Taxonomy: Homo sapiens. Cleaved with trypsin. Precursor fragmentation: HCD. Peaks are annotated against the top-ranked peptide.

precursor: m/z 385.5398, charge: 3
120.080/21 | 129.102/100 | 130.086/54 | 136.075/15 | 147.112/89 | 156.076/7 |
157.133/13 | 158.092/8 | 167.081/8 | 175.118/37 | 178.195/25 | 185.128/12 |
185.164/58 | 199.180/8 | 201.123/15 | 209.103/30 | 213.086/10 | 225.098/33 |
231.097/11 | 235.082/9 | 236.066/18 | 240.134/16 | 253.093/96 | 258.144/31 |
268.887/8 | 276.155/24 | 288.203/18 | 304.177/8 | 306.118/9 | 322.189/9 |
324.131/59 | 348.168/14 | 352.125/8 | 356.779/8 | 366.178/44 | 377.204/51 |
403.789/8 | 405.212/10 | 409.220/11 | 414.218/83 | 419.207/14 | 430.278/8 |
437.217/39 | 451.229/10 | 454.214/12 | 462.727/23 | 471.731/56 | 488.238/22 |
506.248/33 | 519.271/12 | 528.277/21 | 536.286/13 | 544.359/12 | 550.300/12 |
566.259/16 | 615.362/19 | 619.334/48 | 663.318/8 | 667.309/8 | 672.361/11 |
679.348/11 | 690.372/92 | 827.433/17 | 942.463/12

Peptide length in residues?
It has 10 residues.

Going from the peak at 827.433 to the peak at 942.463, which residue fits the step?
Between the peaks lies a gap of 115.030, matching aspartate (D), for which the residue mass is 115.027.

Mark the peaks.
y1 +K at 147.11, y2 +E at 276.16, y3 +T at 377.20, y4 +E at 506.25, y5 +I at 619.33, y6 +A at 690.37, y7 +H at 827.43, y7²⁺ at 414.22, y8 +D at 942.46, y8²⁺ at 471.73, y9²⁺ +I at 528.28, b5 at 536.29, y1-H2O at 129.10, y1-NH3 at 130.09, y2-H2O at 258.14, y4-H2O at 488.24, y6-H2O at 672.36, y7-H2O²⁺ at 405.21, y8-H2O²⁺ at 462.73, y9-H2O²⁺ at 519.27, a2 at 185.16, AI-CO internal at 157.13, AI internal at 185.13, HA internal at 209.10, ET-H2O internal at 213.09, DH-CO internal at 225.10, ET internal at 231.10, DH internal at 253.09, HAI internal at 322.19, DHA internal at 324.13, IDH internal at 366.18, IDHA internal at 437.22

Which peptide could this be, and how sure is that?
1) VIDHAIETEK [very high, 99%]

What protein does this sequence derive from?
Spectrin beta chain, erythrocytic (SPTB, P11277), residues 293 to 302.